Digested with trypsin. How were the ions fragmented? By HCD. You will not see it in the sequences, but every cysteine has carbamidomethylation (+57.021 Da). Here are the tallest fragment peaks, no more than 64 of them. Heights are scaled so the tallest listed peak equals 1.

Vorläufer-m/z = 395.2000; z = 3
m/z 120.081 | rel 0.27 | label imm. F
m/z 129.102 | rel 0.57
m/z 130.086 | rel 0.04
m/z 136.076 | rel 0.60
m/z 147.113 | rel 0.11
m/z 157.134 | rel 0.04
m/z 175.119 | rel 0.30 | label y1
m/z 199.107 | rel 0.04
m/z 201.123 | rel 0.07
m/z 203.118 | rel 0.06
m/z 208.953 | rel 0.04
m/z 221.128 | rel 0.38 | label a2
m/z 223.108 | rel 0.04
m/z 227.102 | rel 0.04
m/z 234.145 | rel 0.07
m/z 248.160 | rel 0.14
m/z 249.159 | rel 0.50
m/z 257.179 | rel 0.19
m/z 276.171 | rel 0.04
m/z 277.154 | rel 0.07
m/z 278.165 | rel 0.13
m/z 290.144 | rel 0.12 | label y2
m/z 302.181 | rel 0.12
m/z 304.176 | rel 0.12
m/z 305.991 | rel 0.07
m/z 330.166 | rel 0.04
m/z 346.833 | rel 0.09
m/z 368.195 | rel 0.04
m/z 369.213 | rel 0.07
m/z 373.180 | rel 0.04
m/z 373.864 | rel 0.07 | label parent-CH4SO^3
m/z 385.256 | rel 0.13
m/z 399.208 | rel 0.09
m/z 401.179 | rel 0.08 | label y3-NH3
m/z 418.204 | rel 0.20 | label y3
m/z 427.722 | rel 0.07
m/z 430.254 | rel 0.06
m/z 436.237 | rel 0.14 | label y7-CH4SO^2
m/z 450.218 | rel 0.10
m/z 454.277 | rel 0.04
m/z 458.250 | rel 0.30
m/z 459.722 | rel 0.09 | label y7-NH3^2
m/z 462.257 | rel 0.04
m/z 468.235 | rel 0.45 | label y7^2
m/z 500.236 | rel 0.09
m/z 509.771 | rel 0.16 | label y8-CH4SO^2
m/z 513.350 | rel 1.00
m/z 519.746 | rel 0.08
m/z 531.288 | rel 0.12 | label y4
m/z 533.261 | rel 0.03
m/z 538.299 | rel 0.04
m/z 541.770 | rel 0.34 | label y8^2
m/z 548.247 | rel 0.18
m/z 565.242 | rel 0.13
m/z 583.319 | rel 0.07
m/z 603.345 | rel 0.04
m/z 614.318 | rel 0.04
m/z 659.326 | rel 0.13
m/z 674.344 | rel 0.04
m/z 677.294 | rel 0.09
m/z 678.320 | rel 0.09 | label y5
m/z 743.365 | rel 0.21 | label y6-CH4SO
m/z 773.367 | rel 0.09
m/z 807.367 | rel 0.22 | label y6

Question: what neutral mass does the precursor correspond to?
First m/z − 1.00728, then × 3: 1182.578 Da.

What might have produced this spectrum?
TFKEM[Oxidation]LQDR
ID confidence: good

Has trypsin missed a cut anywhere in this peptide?
No cut occurred after K3, so the count is 1.

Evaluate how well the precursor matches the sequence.
The error is +6.6 ppm, given a calculated m/z of 395.1974.

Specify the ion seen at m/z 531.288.
m/z 531.288 represents y4, namely the last 4 residues (LQDR), charge 1+.